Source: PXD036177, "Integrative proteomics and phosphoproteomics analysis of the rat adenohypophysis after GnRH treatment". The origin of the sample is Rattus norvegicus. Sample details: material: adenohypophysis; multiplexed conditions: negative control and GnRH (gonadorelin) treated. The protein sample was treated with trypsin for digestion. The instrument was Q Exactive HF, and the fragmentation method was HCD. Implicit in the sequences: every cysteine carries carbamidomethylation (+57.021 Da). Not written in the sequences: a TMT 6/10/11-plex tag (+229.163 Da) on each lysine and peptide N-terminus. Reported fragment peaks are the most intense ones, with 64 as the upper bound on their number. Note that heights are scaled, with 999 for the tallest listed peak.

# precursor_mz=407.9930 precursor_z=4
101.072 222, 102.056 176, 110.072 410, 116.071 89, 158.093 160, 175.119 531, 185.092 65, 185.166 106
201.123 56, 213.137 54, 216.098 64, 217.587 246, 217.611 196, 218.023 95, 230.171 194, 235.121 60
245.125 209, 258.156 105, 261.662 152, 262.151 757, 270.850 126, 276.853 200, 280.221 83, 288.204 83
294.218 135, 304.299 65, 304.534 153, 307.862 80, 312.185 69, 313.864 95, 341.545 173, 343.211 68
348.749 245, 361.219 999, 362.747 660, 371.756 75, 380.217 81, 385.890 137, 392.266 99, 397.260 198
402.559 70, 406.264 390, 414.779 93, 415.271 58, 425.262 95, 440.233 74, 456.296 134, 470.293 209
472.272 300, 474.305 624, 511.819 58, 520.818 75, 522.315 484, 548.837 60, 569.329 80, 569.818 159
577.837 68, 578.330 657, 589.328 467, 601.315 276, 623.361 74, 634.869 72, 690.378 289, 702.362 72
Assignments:
- 175.12: y1
- 262.15: y2
- 361.22: y3
- 474.31: y4
- 589.33: y5
- 690.38: y6
- 294.22: b1(2+)
- 362.75: b2(2+)
- 406.26: b3(2+)
- 470.29: b4(2+)
- 313.86: b4(3+)
- 520.82: b5(2+)
- 578.33: b6(2+)
- 385.89: b6(3+)
- 634.87: b7(2+)
- 158.09: y1-NH3
- 245.13: y2-NH3
- 343.21: y3-H2O
- 456.30: y4-H2O
- 397.26: b3-H2O(2+)
- 569.33: b6-H2O(2+)
- 569.82: b6-NH3(2+)
- 216.10: int. SQ
- 101.07: imm. Q
- 110.07: imm. H
- 230.17: whole tag
Suggested sequence: KHSQTDLVSR (almost certain)
Molecular formula: C64[13C]8H123N19[15N]2O21; Mass error: +1.1 ppm; Intensity explained: 63%; Bonds covered: 9 of 9; Protein's organism: Rattus norvegicus; Neutral mass: 1627.943 Da; Order not fixed by the main ion series: none
Further peaks fit a co-eluting peptide: NQETPHLR/3 at m/z 408.56, with y2 288.20, y3 425.26, b2 472.27, y4 522.32, b3 601.32, y5 623.36, b4 702.36